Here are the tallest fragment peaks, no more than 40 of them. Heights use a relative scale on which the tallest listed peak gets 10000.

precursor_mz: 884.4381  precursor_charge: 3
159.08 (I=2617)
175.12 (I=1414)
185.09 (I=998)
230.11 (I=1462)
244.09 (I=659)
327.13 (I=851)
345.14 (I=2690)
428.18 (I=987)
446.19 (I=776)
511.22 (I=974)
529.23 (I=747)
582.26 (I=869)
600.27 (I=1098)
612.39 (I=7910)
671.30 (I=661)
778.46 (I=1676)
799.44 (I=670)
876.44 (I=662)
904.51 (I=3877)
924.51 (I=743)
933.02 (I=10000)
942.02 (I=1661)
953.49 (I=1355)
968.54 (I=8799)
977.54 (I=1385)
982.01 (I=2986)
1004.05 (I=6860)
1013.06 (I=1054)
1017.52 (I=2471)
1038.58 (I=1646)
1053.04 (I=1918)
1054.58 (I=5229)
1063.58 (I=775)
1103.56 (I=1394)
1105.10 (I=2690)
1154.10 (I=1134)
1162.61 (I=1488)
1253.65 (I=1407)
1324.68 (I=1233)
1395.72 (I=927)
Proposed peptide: TGADTTAAGPLFQQRPYPS[Phospho]PGAVLR (secure, 99%)
Modified residues: phosphorylation on S19
Matched intensity: 85%
Backbone bonds with an ion: 11 of 24
Precursor neutral mass: 2650.292 Da
Stretches of unproven order: T1-G2, P10-Y17, P18-S19, P20-L24
Interpreted peaks: b2 at 159.08 | y1 at 175.12 | b3 at 230.11 | int GAD at 244.09 | b4-H2O at 327.13 | b4 at 345.14 | b5-H2O at 428.18 | b5 at 446.19 | b6-H2O at 529.23 | b7-H2O at 600.27 | y6 at 612.39 | b8-H2O at 671.30 | y8-H3PO4 at 778.46 | y14-H3PO4^2 at 799.44 | y8 at 876.44 | y16-H3PO4^2 at 904.51 | y17-H3PO4^2 at 933.02 | y16^2 at 953.49 | y18-H3PO4^2 at 968.54 | y17^2 at 982.01 | y19-H3PO4^2 at 1004.05 | y18^2 at 1017.52 | y10-H3PO4 at 1038.58 | y19^2 at 1053.04 | y20-H3PO4^2 at 1054.58 | y21-H3PO4^2 at 1105.10 | y21^2 at 1154.10 | y22-H3PO4^2 at 1162.61

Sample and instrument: Organisms in this study: Saccharomyces cerevisiae and Homo sapiens. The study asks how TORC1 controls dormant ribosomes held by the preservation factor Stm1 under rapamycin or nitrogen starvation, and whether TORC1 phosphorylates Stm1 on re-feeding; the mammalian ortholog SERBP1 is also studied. Recorded for this sample: extract: phosphopeptides (Fe(III)-IMAC enrichment). Instrument of acquisition: Orbitrap Fusion Lumos.